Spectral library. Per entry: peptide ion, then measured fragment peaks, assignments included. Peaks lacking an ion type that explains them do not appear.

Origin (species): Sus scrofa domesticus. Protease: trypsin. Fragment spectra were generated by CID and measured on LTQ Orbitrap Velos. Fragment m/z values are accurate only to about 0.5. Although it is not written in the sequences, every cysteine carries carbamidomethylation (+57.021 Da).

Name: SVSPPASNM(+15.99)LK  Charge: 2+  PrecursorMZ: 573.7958
m/z 187.06; rel 49; label b2
m/z 274.27; rel 38; label b3
m/z 388.97; rel 66; label y7++
m/z 428.42; rel 23; label y8-H2O++
m/z 437.57; rel 1000; label y8++
m/z 472.08; rel 215; label y9-H2O++
m/z 481.08; rel 695; label y9++
m/z 776.55; rel 133; label y7
m/z 873.60; rel 66; label y8
m/z 960.56; rel 93; label y9
Assignment confidence: confident

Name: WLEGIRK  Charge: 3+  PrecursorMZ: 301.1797
m/z 130.12; rel 99; label y1-NH3
m/z 147.13; rel 81; label y1
m/z 159.15; rel 141; label Imm-W
m/z 237.36; rel 258; label y4++
m/z 303.46; rel 65; label y2
m/z 358.53; rel 1000; label y6++
m/z 473.49; rel 252; label y4
m/z 474.57; rel 52; label y4 M+1
m/z 602.44; rel 38; label y5
Assignment confidence: confident